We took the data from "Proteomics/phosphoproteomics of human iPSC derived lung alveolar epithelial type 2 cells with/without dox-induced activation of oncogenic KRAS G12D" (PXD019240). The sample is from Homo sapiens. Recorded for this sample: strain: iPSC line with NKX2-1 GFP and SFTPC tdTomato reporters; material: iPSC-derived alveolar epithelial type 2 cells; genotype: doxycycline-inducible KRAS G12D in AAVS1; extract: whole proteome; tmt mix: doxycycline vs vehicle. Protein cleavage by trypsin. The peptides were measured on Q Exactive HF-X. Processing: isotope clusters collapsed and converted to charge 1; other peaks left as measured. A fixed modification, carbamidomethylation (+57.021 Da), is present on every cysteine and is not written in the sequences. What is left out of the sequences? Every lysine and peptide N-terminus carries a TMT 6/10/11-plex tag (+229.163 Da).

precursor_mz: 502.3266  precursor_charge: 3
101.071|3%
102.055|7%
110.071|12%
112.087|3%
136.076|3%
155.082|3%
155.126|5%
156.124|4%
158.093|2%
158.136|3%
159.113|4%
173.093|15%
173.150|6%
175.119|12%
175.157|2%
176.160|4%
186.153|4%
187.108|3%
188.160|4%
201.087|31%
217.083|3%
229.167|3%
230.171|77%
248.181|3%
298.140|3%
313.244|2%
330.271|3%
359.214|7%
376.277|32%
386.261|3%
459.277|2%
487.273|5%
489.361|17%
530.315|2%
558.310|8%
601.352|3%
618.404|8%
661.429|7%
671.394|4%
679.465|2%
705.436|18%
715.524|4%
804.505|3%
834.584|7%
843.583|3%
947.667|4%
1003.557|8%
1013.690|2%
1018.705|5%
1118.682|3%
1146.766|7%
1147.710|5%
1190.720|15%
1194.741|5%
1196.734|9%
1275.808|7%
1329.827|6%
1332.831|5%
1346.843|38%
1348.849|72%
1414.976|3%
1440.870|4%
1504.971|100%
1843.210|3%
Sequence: EQAITKK
ID confidence: 90%
Also possible: -
Modifications: only the fixed ones; Chemical formula: C59[13C]12H124N13[15N]3O18; Share of listed intensity explained: 42%; Bonds covered: 5 of 6; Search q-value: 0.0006; Taxon: Homo sapiens; Order not shown by the fragments: T5-K6
Assignments:
101.071|3% "Q immonium"
102.055|7% "E immonium"
110.071|12% "?"
112.087|3% "?"
136.076|3% "?"
155.082|3% "?"
155.126|5% "?"
156.124|4% "?"
158.093|2% "?"
158.136|3% "?"
159.113|4% "?"
173.093|15% "?"
173.150|6% "?"
175.119|12% "?"
175.157|2% "?"
176.160|4% "?"
186.153|4% "?"
187.108|3% "?"
188.160|4% "?"
201.087|31% "?"
217.083|3% "?"
229.167|3% "?"
230.171|77% "cleaved tag"
248.181|3% "?"
298.140|3% "?"
313.244|2% "?"
330.271|3% "?"
359.214|7% "b1"
376.277|32% "y1"
386.261|3% "?"
459.277|2% "a2"
487.273|5% "b2"
489.361|17% "?"
530.315|2% "a3"
558.310|8% "b3"
601.352|3% "?"
618.404|8% "?"
661.429|7% "?"
671.394|4% "b4"
679.465|2% "?"
705.436|18% "?"
715.524|4% "y2-H2O"
804.505|3% "?"
834.584|7% "y3"
843.583|3% "?"
947.667|4% "y4"
1003.557|8% "?"
1013.690|2% "?"
1018.705|5% "y5"
1118.682|3% "?"
1146.766|7% "y6"
1147.710|5% "?"
1190.720|15% "?"
1194.741|5% "?"
1196.734|9% "?"
1275.808|7% "?"
1329.827|6% "?"
1332.831|5% "?"
1346.843|38% "?"
1348.849|72% "?"
1414.976|3% "?"
1440.870|4% "?"
1504.971|100% "prec"
1843.210|3% "?"